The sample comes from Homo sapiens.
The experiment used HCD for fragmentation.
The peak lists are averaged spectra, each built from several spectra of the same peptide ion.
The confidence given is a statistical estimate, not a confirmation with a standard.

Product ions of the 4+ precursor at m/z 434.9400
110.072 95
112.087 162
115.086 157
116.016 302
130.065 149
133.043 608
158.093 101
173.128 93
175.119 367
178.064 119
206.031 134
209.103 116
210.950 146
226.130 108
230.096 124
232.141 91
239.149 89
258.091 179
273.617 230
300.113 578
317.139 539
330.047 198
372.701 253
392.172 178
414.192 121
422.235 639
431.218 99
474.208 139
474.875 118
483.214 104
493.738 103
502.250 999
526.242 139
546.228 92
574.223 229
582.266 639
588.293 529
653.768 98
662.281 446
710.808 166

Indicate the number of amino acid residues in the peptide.
Its length is 13 residues.

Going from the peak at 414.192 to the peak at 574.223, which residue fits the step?
A residue mass of 160.031, that of cysteine (C) with carbamidomethylation, matches the observed gap of 160.031.

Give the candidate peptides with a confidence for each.
C[+57.0215]RPC[+57.0215]C[+57.0215]C[+57.0215]VRPVC[+57.0215]GR (very high, 99%)

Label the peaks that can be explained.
{"y1": 175.12, "y2": 232.14, "y3": 392.17, "y5": 588.29, "y6^2+": 372.70, "y7^2+": 422.24, "y8^2+": 502.25, "y9^2+": 582.27, "y10^2+": 662.28, "y11^2+": 710.81, "y11^3+": 474.21, "y12^3+": 526.24, "b2": 317.14, "b3": 414.19, "b4": 574.22, "y1-NH3": 158.09, "y8-NH3^2+": 493.74, "y10-NH3^2+": 653.77, "b2-NH3": 300.11, "a1": 133.04, "a4": 546.23, "internal PC[+57.0215]-CO": 230.10, "internal PC[+57.0215]": 258.09, "Imm-R-NH3": 112.09}

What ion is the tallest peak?
Peak at m/z 502.250, assigned y8^2+: the last 8 residues (CVRPVCGR), charge 2+.

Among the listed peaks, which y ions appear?
y1, y2, y3, y5, y6, y7, y8, y9, y10, y11 and y12.

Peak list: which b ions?
b2, b3 and b4.